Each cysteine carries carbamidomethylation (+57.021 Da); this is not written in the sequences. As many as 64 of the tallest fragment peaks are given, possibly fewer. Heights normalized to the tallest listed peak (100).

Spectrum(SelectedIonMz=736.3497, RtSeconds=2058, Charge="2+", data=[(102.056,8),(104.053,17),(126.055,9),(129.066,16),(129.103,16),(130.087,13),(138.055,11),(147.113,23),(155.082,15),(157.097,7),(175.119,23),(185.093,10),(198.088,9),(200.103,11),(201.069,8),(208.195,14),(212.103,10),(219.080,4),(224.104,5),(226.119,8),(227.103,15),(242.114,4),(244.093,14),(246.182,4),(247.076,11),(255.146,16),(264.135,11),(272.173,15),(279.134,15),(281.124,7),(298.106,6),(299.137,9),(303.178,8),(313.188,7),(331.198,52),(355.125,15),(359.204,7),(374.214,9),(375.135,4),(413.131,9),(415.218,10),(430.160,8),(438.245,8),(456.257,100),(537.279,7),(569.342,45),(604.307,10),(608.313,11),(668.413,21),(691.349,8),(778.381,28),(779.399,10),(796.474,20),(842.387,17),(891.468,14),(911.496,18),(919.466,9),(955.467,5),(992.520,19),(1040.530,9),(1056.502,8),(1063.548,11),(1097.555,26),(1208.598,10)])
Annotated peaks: 102.056 -> imm E | 104.053 -> imm M | 157.097 -> int(PS-CO) | 175.119 -> y(1) | 185.093 -> int(PS) | 219.080 -> a(2) | 244.093 -> int(DQ) | 247.076 -> b(2) | 255.146 -> y(2)-NH3 | 272.173 -> y(2) | 359.204 -> y(3) | 375.135 -> b(3) | 430.160 -> int(DQGE) | 438.245 -> y(4)-H2O | 456.257 -> y(4) | 569.342 -> y(5) | 604.307 -> y(11)-H2O++ | 668.413 -> y(6) | 796.474 -> y(7) | 911.496 -> y(8) | 1040.530 -> y(9) | 1097.555 -> y(10) | 1208.598 -> y(11)-NH3
Sequences that fit:
1. MDQGEN(+0.98)QVLPSPR - 98%
Modified residues: deamidation on N6
Calculated mass: 1470.6773 Da
Intensity explained: 46%
Bond coverage: 11 of 12
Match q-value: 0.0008
Neutral mass: 1470.685 Da
Residues the ladder does not order: M1-D2

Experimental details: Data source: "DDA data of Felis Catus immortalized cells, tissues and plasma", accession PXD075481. Species: Felis catus. Recorded for this sample: material: brain tissue; health: healthy. Proteins were cut into peptides with trypsin. Instrument: Q Exactive HF; fragmentation: HCD.